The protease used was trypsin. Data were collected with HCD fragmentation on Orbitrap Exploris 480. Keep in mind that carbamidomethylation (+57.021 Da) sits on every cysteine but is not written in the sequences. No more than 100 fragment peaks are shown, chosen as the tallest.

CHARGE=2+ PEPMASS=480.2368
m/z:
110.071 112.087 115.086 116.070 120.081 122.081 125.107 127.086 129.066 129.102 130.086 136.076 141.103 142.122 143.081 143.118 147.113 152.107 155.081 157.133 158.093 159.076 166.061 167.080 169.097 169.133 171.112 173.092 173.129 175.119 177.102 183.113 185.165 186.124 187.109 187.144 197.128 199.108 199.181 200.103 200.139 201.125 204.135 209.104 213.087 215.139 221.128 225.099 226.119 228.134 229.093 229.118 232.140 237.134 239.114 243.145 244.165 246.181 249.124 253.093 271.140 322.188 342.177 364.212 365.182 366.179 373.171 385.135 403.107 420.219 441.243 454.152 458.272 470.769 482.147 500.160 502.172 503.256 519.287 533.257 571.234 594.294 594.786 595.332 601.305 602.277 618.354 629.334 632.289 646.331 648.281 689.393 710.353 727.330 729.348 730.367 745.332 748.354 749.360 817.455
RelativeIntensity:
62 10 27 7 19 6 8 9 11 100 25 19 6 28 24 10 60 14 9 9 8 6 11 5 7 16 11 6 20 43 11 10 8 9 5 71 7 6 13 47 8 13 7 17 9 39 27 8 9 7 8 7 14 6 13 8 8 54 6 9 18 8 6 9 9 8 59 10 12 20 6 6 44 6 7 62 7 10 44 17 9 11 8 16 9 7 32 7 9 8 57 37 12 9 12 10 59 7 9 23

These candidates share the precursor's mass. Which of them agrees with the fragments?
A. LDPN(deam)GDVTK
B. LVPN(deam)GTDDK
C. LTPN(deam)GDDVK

LTPN(deam)GDDVK, option C. For the b and y ions, the match counts are 4 for A, 1 for B and 7 for C.

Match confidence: 0.99
Peaks accounted for: y(1)-H2O = 129.102; y(1)-NH3 = 130.086; y(1) = 147.113; a(2) = 187.144; b(2)-H2O = 197.128; b(2) = 215.139; y(2) = 246.181; y(7)++ = 373.171; int PN(deam)GD = 385.135; int N(deam)GDD = 403.107; int PN(deam)GDD = 500.160; y(5) = 533.257; y(6) = 648.281; y(7)-H2O = 727.330; y(7) = 745.332